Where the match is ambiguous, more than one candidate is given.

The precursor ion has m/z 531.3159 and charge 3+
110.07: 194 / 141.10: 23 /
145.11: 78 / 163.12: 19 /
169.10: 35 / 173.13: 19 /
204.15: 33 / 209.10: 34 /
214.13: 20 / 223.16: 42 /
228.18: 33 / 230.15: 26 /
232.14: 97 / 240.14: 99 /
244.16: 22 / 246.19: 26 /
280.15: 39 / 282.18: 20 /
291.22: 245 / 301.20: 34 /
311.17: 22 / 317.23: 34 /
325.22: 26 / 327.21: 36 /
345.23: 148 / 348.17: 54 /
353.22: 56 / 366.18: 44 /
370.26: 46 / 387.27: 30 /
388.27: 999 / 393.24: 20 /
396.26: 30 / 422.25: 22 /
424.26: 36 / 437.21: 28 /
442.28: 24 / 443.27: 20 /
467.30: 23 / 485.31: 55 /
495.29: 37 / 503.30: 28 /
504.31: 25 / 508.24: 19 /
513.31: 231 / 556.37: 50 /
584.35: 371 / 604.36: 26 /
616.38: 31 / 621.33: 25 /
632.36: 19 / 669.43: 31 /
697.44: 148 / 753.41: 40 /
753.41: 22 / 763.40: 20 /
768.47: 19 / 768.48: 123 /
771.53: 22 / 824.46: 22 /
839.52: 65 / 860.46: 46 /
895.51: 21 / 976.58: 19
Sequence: (+144.10)-SLPAALAAHIDPK(+144.10)
Confidence: 99%
Competing matches: none close
Modified residues: an iTRAQ 4-plex tag on the N-terminus and an iTRAQ 4-plex tag on K13; Share of listed intensity explained: 73%; Cleavages seen: 12 of 12; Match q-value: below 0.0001; Protein match: Phosphoribosylformylglycinamidine cyclo-ligase (purM, A0A2W1JZN4); Order not shown by the fragments: none
Ions assigned:
  110.07 imm. H
  145.11 tag ion
  169.10 int. PA
  204.15 a1+
  232.14 b1+
  240.14 int. PAA
  282.18 int. LPA
  291.22 y1+
  317.23 a2+
  327.21 b2-H2O+
  345.23 b2+
  353.22 int. LPAA
  366.18 int. HID
  388.27 y2+
  424.26 b3-H2O+
  437.21 int. AHID
  442.28 b3+
  495.29 int. PAALAA
  503.30 y3+
  513.31 b4+
  584.35 b5+
  616.38 y4+
  697.44 b6+
  768.47 b7+
  824.46 y6+
  839.52 b8+
  895.51 y7+
  976.58 b9+

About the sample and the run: Source organism: Acidithiobacillus ferrooxidans ATCC 53993. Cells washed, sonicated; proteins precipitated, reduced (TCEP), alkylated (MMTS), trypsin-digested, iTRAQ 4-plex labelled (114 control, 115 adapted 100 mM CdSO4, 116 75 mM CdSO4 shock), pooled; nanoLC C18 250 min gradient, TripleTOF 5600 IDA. The sample: strain: ATCC 53993; material: cells; itraq mix: control (114), adapted to 100 mM CdSO4 (115), 60 min shock in 75 mM CdSO4 (116). Protease: trypsin. The instrument was TripleTOF 5600.